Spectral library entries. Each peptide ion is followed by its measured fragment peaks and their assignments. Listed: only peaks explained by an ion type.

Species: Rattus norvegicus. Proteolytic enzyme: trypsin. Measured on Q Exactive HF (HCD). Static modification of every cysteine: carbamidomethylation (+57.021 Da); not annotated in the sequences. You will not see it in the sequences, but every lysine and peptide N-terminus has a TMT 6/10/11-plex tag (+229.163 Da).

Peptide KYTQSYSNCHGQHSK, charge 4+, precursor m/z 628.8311
110.0716 : 100 [imm. H]
463.3122 : 41 [y2]
376.2783 : 36 [y1]
600.3682 : 35 [y3]
624.5802 : 23 [p-NH3^4]
230.1709 : 22 [intact tag]
795.9047 : 21 [b9^2]
785.4410 : 20 [y5]
300.6880 : 19 [y3^2]
393.2275 : 18 [y5^2]
624.8309 : 17 [p-NH3^4 isotope]
715.8912 : 15 [b8^2]
136.0759 : 13 [imm. Y]
624.3218 : 11 [p-H2O^4]
658.8721 : 10 [b7^2]
615.3527 : 9 [b6^2]
533.8287 : 8 [b5^2]
294.2176 : 7 [b1^2]
101.0714 : 6 [imm. Q]
133.0437 : 6 [imm. C(cam)]
P(correct): 0.99

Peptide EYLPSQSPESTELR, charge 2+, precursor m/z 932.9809
635.3616 : 100 [b3]
1230.5989 : 93 [y11]
522.2769 : 59 [b2]
359.2128 : 36 [b1]
288.2033 : 28 [y2]
230.1705 : 27 [intact tag]
175.1192 : 22 [y1]
924.4716 : 20 [p-NH3^2]
605.3267 : 16 [y5]
1506.7452 : 16 [y13]
607.3672 : 16 [a3]
923.9763 : 15 [p-H2O^2]
1343.6805 : 14 [y12]
1034.5361 : 14 [b7]
918.4628 : 14 [y8]
831.4279 : 11 [y7]
331.2176 : 9 [a1]
947.5005 : 9 [b6]
1577.7554 : 7 [b12]
494.2806 : 7 [a2]
1260.6400 : 6 [b9]
1133.5544 : 6 [y10]
819.4466 : 6 [b5]
615.8018 : 4 [y11^2]
1046.5081 : 4 [y9]
1212.5892 : 4 [y11-H2O]
158.0926 : 3 [y1-NH3]
271.1776 : 3 [y2-NH3]
P(correct): 0.99